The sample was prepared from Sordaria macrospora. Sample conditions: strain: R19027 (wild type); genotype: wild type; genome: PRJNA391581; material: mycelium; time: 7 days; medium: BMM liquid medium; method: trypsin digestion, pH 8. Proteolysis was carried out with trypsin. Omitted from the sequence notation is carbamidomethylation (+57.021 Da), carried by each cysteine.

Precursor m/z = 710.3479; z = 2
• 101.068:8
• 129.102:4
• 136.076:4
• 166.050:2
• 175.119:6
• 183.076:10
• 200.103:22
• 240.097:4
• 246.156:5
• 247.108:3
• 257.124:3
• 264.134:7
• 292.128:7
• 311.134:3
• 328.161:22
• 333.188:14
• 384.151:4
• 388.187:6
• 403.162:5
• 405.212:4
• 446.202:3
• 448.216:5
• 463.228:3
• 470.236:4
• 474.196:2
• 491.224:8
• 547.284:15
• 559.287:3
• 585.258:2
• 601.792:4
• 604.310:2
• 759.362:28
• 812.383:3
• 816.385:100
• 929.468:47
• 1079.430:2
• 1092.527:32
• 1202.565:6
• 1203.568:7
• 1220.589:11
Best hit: AQQYLGPDVDSAR, firm
Mods: none
Chemical formula: C60H94N18O22
Error: +1.6 ppm
Explained intensity: 86%
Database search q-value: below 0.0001
Protein: Alpha-mannosidase (SMACR_00353, A0A8S8ZHH8)
Protein's organism: Sordaria macrospora
Measured neutral mass: 1418.681 Da
Cleavage: one end was not made by the enzyme
Residues the ladder does not order: A1-Q2, P7-D8
Fragment assignments: 136.08 [Y immonium]; 175.12 [y1+]; 183.08 [b2-NH3+]; 200.10 [b2+]; 246.16 [y2+]; 257.12 [internal QQ]; 264.13 [internal QY-CO]; 292.13 [internal QY]; 311.13 [b3-NH3+]; 328.16 [b3+]; 333.19 [y3+]; 405.21 [internal QYL]; 448.22 [y4+]; 463.23 [a4+]; 474.20 [b4-NH3+]; 491.22 [b4+]; 547.28 [y5+]; 601.79 [y11-H2O++]; 604.31 [b5+]; 759.36 [y7+]; 816.39 [y8+]; 929.47 [y9+]; 1092.53 [y10+]; 1203.57 [y11-NH3+]; 1220.59 [y11+]